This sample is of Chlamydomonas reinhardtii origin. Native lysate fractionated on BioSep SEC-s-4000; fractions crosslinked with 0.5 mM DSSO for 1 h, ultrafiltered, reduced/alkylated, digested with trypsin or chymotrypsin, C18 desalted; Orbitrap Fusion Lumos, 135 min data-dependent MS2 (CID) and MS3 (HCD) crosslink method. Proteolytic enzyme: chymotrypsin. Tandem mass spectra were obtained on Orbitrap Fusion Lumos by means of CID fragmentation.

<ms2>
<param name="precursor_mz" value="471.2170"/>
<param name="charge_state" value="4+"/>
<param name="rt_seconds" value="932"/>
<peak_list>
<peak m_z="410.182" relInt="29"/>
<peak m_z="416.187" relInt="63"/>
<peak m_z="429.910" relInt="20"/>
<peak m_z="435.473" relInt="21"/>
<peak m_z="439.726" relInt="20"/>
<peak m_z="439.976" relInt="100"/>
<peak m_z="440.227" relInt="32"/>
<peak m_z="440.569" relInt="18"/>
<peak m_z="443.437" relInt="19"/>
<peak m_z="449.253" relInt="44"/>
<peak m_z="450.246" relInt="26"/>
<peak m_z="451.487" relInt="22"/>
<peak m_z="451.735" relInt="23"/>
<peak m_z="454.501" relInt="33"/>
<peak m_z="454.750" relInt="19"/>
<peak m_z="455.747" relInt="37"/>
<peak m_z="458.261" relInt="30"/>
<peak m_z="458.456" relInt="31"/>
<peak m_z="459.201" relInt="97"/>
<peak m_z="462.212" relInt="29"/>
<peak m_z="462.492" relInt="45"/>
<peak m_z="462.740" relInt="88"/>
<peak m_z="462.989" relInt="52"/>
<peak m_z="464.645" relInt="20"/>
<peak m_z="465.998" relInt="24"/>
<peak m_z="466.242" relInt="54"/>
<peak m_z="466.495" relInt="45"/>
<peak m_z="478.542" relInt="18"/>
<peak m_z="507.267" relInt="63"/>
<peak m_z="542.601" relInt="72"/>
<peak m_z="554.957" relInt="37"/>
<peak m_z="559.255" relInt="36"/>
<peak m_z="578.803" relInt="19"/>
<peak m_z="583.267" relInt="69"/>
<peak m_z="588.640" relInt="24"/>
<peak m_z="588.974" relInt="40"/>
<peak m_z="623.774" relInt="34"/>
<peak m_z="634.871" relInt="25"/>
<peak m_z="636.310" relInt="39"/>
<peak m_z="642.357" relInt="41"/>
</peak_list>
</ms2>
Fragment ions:
416.187 b(12)³⁺
450.246 y(4)
459.201 b(13)³⁺
507.267 y(5)
559.255 b(11)²⁺
623.774 b(12)²⁺
636.310 y(6)
Best hit: DAHGHGKSEPTEEGGRAF
Est. probability: 60%
Runners-up: none
Precursor neutral mass: 1880.839 Da